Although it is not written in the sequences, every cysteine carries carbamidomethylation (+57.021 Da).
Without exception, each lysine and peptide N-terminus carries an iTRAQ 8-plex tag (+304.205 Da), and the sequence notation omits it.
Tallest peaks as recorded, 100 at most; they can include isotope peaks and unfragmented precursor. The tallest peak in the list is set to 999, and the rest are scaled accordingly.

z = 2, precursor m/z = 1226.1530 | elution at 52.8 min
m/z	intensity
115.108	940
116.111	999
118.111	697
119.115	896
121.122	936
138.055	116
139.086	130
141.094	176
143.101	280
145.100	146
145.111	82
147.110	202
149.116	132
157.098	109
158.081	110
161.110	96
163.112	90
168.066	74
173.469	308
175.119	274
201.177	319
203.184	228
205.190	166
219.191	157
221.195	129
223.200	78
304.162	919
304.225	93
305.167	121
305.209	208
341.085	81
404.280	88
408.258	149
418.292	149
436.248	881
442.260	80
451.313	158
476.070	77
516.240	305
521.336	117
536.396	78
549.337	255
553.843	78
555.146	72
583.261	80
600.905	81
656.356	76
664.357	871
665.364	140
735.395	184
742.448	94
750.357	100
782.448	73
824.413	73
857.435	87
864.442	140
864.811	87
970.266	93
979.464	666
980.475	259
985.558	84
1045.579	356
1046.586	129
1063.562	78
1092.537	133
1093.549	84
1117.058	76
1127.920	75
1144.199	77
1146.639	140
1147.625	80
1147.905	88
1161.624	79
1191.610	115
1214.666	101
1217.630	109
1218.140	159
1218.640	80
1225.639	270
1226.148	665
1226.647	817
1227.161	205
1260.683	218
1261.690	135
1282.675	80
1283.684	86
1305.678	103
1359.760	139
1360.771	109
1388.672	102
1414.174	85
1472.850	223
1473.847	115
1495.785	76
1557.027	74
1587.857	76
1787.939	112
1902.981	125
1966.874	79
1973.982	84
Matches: {"MLDAEDIVNTPKPDER": "confident"}
Mods: only the fixed ones | Molecular formula: C91[13C]14H175N27[15N]2O35S | Precursor mass error: -0.9 ppm | Share of listed intensity explained: 67% | Bond coverage: 13 of 15 | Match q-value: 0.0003 | Source protein: Actinin alpha 2 (ACTN2, A0A8D1QD64) | Organism: Sus scrofa | Measured neutral mass: 2450.291 Da | Order taken from the database: P11-K12, P13-D14
Fragment ions: reporter 115.108 | reporter 116.111 | reporter 118.111 | reporter 119.115 | reporter 121.122 | y1 175.119 | y2 304.162 | y2+i 305.167 | cleaved tag 305.209 | a1 408.258 | b1 436.248 | y4 516.240 | a2 521.336 | b2 549.337 | b3 664.357 | b3+i 665.364 | b4 735.395 | b5 864.442 | b6 979.464 | b6+i 980.475 | y6 1045.579 | y6+i 1046.586 | b7 1092.537 | b7+i 1093.549 | y7 1146.639 | b8 1191.610 | prec-NH3^2 1217.630 | prec-NH3^2+i 1218.140 | prec-NH3^2+2i 1218.640 | prec^2 1226.148 | prec^2+i 1226.647 | y8 1260.683 | y8+i 1261.690 | b9 1305.678 | y9 1359.760 | y9+i 1360.771 | y10 1472.850 | y10+i 1473.847 | y11 1587.857 | y13 1787.939 | y14 1902.981

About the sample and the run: The origin of the sample is Sus scrofa domesticus. Sample conditions: run type: fraction series; strain: Duroc x Landrace x Large White crossbred; material: longissimus dorsi skeletal muscle; multiplexed diets: control (1.31% lysine), lysine deficiency (0.83% lysine), lysine rescue, pooled reference; fraction: 8. Protease: trypsin. The spectra come from Orbitrap Fusion, and fragmentation was by HCD.